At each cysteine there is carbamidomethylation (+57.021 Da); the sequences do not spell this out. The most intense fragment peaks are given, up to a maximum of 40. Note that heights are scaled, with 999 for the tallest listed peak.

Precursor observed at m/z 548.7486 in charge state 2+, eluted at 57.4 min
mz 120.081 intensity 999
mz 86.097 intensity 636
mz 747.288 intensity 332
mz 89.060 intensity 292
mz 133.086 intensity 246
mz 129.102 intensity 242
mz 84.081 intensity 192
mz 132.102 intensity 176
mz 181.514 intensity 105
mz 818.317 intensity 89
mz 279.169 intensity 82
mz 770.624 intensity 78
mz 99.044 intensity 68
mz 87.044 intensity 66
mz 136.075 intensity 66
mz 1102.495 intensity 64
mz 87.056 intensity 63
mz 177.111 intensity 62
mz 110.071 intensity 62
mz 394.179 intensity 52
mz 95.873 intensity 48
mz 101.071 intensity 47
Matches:
1. REWCDAFL | 0.60
Ions assigned: 120.081 = Imm-F | 86.097 = Imm-L/I | 747.288 = b5 | 132.102 = y1 | 818.317 = b6 | 279.169 = y2

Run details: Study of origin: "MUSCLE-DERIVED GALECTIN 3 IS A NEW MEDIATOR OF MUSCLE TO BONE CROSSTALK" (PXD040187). The biological material was derived from Mus musculus. Peptides were produced with trypsin as the protease. What were the spectra measured on? Q Exactive.